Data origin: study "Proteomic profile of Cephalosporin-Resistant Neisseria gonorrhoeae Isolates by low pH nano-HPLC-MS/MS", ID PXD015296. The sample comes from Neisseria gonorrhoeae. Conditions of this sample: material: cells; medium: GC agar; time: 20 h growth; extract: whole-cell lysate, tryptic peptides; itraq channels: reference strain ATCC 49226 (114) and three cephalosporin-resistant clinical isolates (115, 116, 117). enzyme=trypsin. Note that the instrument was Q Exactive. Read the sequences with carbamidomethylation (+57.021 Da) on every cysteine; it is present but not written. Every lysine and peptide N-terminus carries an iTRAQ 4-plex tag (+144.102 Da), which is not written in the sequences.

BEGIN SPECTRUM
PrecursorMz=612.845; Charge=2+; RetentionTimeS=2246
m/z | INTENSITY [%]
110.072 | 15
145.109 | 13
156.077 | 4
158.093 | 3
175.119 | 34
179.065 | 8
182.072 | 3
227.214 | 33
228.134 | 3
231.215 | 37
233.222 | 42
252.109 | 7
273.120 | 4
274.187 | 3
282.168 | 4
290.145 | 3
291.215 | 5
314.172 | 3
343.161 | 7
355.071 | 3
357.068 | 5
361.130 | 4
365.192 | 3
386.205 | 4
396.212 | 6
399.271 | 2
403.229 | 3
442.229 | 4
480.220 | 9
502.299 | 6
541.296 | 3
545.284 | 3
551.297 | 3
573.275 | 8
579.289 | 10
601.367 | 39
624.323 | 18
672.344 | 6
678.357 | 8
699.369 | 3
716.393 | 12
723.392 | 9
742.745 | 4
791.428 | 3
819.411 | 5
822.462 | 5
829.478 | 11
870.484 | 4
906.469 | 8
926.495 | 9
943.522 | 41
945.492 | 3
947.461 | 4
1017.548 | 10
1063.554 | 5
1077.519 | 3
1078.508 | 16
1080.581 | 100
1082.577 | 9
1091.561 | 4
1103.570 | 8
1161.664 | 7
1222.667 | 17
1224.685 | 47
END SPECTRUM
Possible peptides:
1. HNIDVVIDR (confidence 0.99)
Chemical formula: C50[13C]3H89N16[15N]O16 | Theoretical neutral mass: 1223.6744 Da | Share of listed intensity explained: 42% | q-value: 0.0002 | Protein's organism: Neisseria gonorrhoeae | Observed mass: 1223.675 Da | Residues the ladder does not order: none
Annotation: [(1224.685, "p"), (943.522, "y8"), (601.367, "y5"), (175.119, "y1"), (624.323, "b4"), (110.072, "immonium H"), (145.109, "tag ion"), (716.393, "y6"), (829.478, "y7"), (723.392, "b5"), (926.495, "y8-NH3"), (343.161, "internal NID"), (396.212, "b2"), (502.299, "y4"), (822.462, "b6"), (442.229, "internal NIDV"), (273.120, "y2-NH3"), (282.168, "b1"), (386.205, "y3-NH3"), (158.093, "y1-NH3"), (403.229, "y3"), (290.145, "y2"), (314.172, "internal DVV"), (699.369, "y6-NH3")]